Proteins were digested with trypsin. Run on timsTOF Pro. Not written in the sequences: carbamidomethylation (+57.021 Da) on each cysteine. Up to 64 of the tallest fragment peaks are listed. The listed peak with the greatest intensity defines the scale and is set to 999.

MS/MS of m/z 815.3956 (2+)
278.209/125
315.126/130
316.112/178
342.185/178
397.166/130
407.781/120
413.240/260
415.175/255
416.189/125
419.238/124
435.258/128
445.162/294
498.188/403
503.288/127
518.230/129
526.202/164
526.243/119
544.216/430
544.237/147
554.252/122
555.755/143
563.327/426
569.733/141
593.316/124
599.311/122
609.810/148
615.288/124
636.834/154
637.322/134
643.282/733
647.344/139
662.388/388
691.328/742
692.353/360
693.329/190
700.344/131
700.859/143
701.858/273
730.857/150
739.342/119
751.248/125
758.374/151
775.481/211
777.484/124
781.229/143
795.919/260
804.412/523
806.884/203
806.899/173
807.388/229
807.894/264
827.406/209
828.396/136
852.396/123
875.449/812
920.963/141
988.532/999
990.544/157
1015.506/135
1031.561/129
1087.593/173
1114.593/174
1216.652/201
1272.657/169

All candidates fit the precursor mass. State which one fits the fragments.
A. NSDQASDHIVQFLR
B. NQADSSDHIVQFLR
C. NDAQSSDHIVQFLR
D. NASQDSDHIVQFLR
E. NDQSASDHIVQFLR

Option E. Matched b and y ions stand at 7 for A, 5 for B, 6 for C, 5 for D and 10 for E.

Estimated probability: 99%
Marked peaks: 445.162 is b4, 498.188 is b5-H2O, 563.327 is y4, 593.316 is y10++, 636.834 is y11++, 662.388 is y5, 692.353 is y12-NH3++, 700.859 is y12++, 758.374 is y13++, 775.481 is y6, 806.884 is precursor-NH3++, 807.388 is precursor-NH3++ iso1, 807.894 is precursor-NH3++ iso2, 1114.593 is y9, 1272.657 is y11